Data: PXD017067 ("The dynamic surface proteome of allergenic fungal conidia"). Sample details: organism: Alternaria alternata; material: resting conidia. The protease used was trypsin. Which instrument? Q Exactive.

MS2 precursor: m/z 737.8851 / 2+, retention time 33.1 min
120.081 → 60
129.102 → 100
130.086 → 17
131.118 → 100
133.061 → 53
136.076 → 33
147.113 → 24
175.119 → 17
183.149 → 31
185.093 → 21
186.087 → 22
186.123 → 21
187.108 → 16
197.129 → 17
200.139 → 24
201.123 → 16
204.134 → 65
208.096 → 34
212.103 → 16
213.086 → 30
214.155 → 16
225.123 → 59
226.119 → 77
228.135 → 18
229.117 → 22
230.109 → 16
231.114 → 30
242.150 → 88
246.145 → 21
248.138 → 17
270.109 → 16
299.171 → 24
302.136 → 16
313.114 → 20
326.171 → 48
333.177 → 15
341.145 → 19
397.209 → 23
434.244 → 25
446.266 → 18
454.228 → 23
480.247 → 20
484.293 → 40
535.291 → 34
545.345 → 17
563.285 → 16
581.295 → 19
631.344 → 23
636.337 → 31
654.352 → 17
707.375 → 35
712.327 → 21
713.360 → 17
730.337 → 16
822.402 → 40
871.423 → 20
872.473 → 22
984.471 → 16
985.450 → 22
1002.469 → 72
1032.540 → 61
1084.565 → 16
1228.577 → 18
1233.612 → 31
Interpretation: LQGGSPLDATTMVGK - confident
Modified residues: none | Error: +4.0 ppm | Source protein: Elongation factor 2 (AA0117_g10212, A0A177DKK1) | Residues the ladder does not order: L1-Q2, G4-S5, P6-L7, M12-V13
Assigned peaks: 129.10 = y1-H2O+; 130.09 = y1-NH3+; 147.11 = y1+; 186.12 = y2-H2O+; 187.11 = y2-NH3+; 204.13 = y2+; 214.16 = a2+; 225.12 = b2-NH3+; 242.15 = b2+; 299.17 = b3+; 326.17 = internal PLD; 397.21 = internal PLDA; 434.24 = y4+; 535.29 = y5+; 636.34 = y6+; 707.38 = y7+; 822.40 = y8+; 1032.54 = y10+; 1233.61 = y13+